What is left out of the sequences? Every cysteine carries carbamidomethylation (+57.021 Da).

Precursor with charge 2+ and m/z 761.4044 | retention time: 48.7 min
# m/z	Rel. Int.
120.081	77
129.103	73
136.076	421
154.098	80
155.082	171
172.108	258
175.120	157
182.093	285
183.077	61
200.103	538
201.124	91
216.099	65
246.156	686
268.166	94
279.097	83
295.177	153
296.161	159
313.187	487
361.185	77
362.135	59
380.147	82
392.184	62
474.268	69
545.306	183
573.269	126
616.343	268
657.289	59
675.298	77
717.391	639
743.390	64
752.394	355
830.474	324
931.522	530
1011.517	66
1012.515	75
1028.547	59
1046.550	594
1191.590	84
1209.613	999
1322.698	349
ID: QAIYDTLTAALDAR
Reliability: 99%
Mods: none
Mass error: +7.1 ppm
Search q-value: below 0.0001
Protein: N-succinylarginine dihydrolase (astB, A0ABM6NXD0)
Residues whose order the peaks leave open: Q1-A2
Ions assigned: 136.08 is Y immonium | 172.11 is a2 | 175.12 is y1 | 182.09 is b2-H2O | 183.08 is b2-NH3 | 200.10 is b2 | 246.16 is y2 | 279.10 is internal YD | 295.18 is b3-H2O | 296.16 is b3-NH3 | 313.19 is b3 | 361.19 is y3 | 362.14 is internal YDT-H2O | 380.15 is internal YDT | 392.18 is internal IYD | 474.27 is y4 | 545.31 is y5 | 573.27 is b5-H2O | 616.34 is y6 | 675.30 is b6-NH3 | 717.39 is y7 | 752.39 is precursor-H2O(2+) | 830.47 is y8 | 931.52 is y9 | 1028.55 is y10-H2O | 1046.55 is y10 | 1209.61 is y11 | 1322.70 is y12

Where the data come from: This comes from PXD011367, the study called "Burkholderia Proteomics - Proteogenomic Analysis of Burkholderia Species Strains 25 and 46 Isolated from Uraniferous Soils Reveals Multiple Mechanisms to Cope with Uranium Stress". Derived from Burkholderia sp. H5.7(2011). The sample: strain: SRS-46; genome: SAMN08567954; material: cells; treatment: untreated (no uranium); dose: 0 µM uranium; time: 1 day; medium: 4 M medium with 0.04% yeast extract. Enzyme: trypsin. These spectra were measured on Q Exactive.